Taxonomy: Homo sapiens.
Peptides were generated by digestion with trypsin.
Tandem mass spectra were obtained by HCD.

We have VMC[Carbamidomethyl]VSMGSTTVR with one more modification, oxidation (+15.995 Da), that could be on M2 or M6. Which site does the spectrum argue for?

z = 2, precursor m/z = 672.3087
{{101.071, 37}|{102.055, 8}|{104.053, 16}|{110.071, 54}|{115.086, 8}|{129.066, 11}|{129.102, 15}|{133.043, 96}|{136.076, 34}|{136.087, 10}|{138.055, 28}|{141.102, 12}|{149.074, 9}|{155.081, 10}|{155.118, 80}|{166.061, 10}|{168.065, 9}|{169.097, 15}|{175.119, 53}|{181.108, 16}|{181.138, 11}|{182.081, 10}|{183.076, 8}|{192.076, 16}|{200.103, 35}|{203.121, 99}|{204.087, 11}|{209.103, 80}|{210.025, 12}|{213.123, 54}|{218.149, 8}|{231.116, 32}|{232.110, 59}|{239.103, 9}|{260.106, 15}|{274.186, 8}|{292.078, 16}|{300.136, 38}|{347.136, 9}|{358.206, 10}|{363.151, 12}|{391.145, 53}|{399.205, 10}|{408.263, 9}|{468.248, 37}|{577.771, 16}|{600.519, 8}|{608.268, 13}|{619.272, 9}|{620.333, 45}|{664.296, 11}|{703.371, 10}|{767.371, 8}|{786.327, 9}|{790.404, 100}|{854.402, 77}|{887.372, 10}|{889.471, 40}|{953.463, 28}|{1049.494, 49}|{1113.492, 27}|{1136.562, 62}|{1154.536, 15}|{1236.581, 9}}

The modification is assigned to M6: VMC[Carbamidomethyl]VSM[Oxidation]GSTTVR. Ion evidence (b2 at 231.116, b3 at 391.145 and y8 at 854.402) fits M6, not M2.

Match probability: 0.99
Peak annotations:
m/z 790.40: y8-CH4SO
m/z 203.12: a2
m/z 133.04: imm C(cam)
m/z 854.40: y8
m/z 175.12: y1
m/z 391.15: b3
m/z 1049.49: y10-CH4SO
m/z 620.33: y6
m/z 889.47: y9-CH4SO
m/z 231.12: b2
m/z 953.46: y9
m/z 1113.49: y10
m/z 104.05: imm M
m/z 363.15: a3
m/z 358.21: y3-NH3
m/z 703.37: y7-CH4SO
m/z 347.14: internal C[Carbamidomethyl]VS
m/z 274.19: y2
m/z 767.37: y7